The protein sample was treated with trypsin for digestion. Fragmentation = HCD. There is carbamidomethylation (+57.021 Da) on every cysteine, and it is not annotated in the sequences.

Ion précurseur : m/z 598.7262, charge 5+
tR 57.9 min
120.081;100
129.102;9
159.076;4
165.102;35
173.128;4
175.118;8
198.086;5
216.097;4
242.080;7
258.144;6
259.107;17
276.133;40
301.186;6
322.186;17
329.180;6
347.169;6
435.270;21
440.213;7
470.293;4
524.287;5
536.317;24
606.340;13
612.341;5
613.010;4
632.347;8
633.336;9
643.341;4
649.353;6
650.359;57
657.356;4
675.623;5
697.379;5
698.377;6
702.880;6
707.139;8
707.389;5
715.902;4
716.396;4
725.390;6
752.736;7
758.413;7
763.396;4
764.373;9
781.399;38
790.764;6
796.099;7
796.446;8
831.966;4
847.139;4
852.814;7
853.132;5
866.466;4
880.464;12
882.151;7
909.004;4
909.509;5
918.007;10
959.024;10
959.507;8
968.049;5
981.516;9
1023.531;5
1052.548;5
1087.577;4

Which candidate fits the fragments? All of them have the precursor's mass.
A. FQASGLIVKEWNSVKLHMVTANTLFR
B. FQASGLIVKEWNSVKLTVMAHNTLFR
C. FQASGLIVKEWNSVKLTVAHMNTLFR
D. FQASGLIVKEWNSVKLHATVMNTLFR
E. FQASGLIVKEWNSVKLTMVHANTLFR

D fits best. Matched b and y ion counts: 16 for A, 15 for B, 16 for C, 18 for D and 15 for E.

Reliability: 99%
Assignments: 120.081 -> imm(F), 159.076 -> int. AS, 175.118 -> y1, 198.086 -> int. NT-H2O, 216.097 -> int. NT, 258.144 -> int. KE, 259.107 -> b2-NH3, 276.133 -> b2, 322.186 -> y2, 329.180 -> int. NTL, 347.169 -> b3, 435.270 -> y3, 470.293 -> int. IVKE, 536.317 -> y4, 632.347 -> y5-H2O, 633.336 -> y5-NH3, 643.341 -> y11-NH3²⁺, 650.359 -> y5, 707.389 -> y12-NH3²⁺, 715.902 -> y12²⁺, 725.390 -> y18³⁺, 758.413 -> y19³⁺, 763.396 -> y6-H2O, 764.373 -> y6-NH3, 781.399 -> y6, 796.099 -> y20³⁺, 852.814 -> y22³⁺, 880.464 -> y7, 981.516 -> y8, 1023.531 -> y17²⁺, 1052.548 -> y9, 1087.577 -> y18²⁺